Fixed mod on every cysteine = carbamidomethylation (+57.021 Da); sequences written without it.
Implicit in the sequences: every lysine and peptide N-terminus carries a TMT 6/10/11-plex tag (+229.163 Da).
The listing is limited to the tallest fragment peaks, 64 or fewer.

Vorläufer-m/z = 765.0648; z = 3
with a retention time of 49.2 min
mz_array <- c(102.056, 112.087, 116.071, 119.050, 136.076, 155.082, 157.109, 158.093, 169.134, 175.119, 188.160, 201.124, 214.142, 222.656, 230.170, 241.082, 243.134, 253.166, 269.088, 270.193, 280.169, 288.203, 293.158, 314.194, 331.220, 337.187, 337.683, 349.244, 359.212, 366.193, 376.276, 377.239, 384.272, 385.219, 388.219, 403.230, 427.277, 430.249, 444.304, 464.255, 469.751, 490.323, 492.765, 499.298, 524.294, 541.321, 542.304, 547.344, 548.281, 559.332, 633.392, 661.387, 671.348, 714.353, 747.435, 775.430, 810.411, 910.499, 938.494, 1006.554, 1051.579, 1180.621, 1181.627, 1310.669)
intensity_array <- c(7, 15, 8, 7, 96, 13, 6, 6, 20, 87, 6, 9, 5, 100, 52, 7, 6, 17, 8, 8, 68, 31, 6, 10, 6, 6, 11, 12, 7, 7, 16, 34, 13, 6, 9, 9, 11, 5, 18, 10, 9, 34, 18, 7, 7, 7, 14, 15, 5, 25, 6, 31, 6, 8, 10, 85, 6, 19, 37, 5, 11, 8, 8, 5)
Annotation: 175.119 y1 +R; 331.220 y2 +R; 444.304 y3 +I; 222.656 y3++; 559.332 y4 +D; 280.169 y4++; 337.683 y5++ +N[+0.9840]; 366.193 y6++ +G; 464.255 y8++ +PV; 492.765 y9++ +G; 377.239 b1 +F; 490.323 b2 +L; 547.344 b3 +G; 661.387 b4 +N; 775.430 b5 +N; 938.494 b6 +Y; 1051.579 b7 +L; 1180.621 b8 +E; 157.109 y1-H2O; 158.093 y1-NH3; 314.194 y2-NH3; 427.277 y3-NH3; 214.142 y3-NH3++; 541.321 y4-H2O; 542.304 y4-NH3; 714.353 y6-NH3; 548.281 y10-H2O++; 349.244 a1; 633.392 a4; 747.435 a5; 910.499 a6; 155.082 GP internal; 243.134 LE internal; 270.193 IR internal; 385.219 DIR internal; 102.056 immonium E; 112.087 immonium R-NH3; 136.076 immonium Y; 230.170 whole tag; 1181.627 b8 isotope
Putative IDs:
- FLGNNYLEEGPVGN[+0.9840]DIRR, probability 0.99
Calculated mass: 2292.1701 Da
Precursor error: +1.1 ppm
Backbone bonds with an ion: 16 of 17
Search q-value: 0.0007
Species: Mus musculus
Order taken from the database: P11-V12

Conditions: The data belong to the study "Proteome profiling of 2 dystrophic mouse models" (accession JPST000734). Origin (species): Mus musculus. Sample conditions: strain: C57BL/6 background; material: tibialis anterior muscle; health: mixed: healthy and Duchenne muscular dystrophy models; time: 16 weeks of age; multiplexed genotypes: wild type, mdx, mdx52 (3 mice each); fraction: IEF fraction 29. The peptides result from digestion with trypsin. The spectra come from Q Exactive, and fragmentation was by HCD.